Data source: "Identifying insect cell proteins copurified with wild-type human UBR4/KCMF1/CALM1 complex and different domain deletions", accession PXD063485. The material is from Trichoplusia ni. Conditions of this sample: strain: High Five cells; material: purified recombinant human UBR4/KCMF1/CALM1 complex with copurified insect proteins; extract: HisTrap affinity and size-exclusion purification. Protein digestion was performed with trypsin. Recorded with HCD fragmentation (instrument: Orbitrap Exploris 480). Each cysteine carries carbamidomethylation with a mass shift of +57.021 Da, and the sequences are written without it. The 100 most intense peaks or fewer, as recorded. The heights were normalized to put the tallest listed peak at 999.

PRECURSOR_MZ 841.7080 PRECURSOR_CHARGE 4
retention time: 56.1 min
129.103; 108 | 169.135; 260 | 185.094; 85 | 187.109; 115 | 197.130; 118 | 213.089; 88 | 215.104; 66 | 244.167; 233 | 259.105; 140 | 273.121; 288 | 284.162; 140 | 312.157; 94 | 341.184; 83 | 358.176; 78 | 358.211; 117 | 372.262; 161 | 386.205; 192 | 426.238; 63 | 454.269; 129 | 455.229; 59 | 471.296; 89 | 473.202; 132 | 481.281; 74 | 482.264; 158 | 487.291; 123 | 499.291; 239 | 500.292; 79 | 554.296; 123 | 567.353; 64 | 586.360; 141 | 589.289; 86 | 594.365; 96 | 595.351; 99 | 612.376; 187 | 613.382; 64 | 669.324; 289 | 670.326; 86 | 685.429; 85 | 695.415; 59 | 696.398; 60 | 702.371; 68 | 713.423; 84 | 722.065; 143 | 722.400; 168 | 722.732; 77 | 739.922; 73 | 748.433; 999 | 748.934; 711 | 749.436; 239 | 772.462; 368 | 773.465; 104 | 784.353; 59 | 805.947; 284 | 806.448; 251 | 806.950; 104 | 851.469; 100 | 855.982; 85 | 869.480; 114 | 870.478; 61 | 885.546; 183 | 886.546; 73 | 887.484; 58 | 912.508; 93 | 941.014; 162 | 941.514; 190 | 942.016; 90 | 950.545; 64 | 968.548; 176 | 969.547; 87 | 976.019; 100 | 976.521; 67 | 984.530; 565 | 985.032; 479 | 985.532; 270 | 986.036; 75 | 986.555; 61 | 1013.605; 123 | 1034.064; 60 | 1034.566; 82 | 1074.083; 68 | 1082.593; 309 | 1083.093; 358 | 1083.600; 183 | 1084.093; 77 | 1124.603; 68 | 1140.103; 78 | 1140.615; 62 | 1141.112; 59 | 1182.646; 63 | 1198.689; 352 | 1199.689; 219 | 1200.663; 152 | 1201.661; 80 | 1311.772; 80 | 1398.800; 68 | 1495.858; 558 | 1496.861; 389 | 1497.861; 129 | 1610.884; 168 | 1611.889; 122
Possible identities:
1) TGNLLLTSSVVDPVSGNVDPSLGQQISVVDKPK | 0.99
Elemental formula: C146H247N39O51
Calculated monoisotopic mass: 3362.7933 Da
Explained intensity: 92%
Bond coverage: 26 of 32
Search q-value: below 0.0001
Taxon: Trichoplusia ni
Observed mass: 3362.803 Da
Interpreted peaks: 748.433 is y14^2; 748.934 is y14^2 iso1; 984.530 is y19^2; 1495.858 is y14; 985.032 is y19^2 iso1; 1496.861 is y14 iso1; 772.462 is y7; 1083.093 is y21^2 iso1; 1198.689 is y11; 1082.593 is y21^2; 273.121 is b3; 805.947 is y15^2; 985.532 is y19^2 iso2; 169.135 is internal PV-CO; 806.448 is y15^2 iso1; 499.291 is b5; 749.436 is y14^2 iso2; 244.167 is y2; 1199.689 is y11 iso1; 386.205 is b4; 941.514 is y18^2 iso1; 612.376 is b6; 1083.600 is y21^2 iso2; 885.546 is y8; 968.548 is b10-H2O; 1610.884 is y15; 722.400 is y21^3 iso1; 941.014 is y18^2; 372.262 is y3; 482.264 is b5-NH3; 1200.663 is b12; 722.065 is y21^3; 586.360 is y5; 259.105 is internal SGN; 284.162 is internal PVS; 1497.861 is y14 iso2; 554.296 is internal PVSGNV; 487.291 is y4; 1013.605 is y9; 1611.889 is y15 iso1; 197.130 is internal PV; 358.211 is a4; 187.109 is internal SV; 869.480 is b9-H2O; 129.103 is y1-H2O; 806.950 is y15^2 iso2; 773.465 is y7 iso1; 976.019 is y19-NH3^2; 595.351 is b6-NH3; 594.365 is b6-H2O; 312.157 is internal VDP; 912.508 is y17^2; 942.016 is y18^2 iso2; 471.296 is a5; 213.089 is internal DP; 969.547 is b10-H2O iso1; 685.429 is y6; 185.094 is internal PS; 713.423 is b7; 341.184 is internal DKP; 1034.566 is y20^2 iso1; 1201.661 is b12 iso1; 1311.772 is y12; 500.292 is b5 iso1; 358.176 is internal VSGN; 1140.103 is y22^2; 722.732 is y21^3 iso2; 1084.093 is y21^2 iso3; 986.036 is y19^2 iso3; 481.281 is b5-H2O; 886.546 is y8 iso1; 739.922 is y14-NH3^2; 1074.083 is y21-NH3^2; 1398.800 is y13; 976.521 is y19-NH3^2 iso1; 215.104 is internal VD; 613.382 is b6 iso1; 1182.646 is b12-H2O; 1140.615 is y22^2 iso1; 986.555 is b10; 870.478 is b9-H2O iso1; 696.398 is b7-NH3; 1034.064 is y20^2; 455.229 is internal PVSGN; 1141.112 is y22^2 iso2; 695.415 is b7-H2O; 887.484 is b9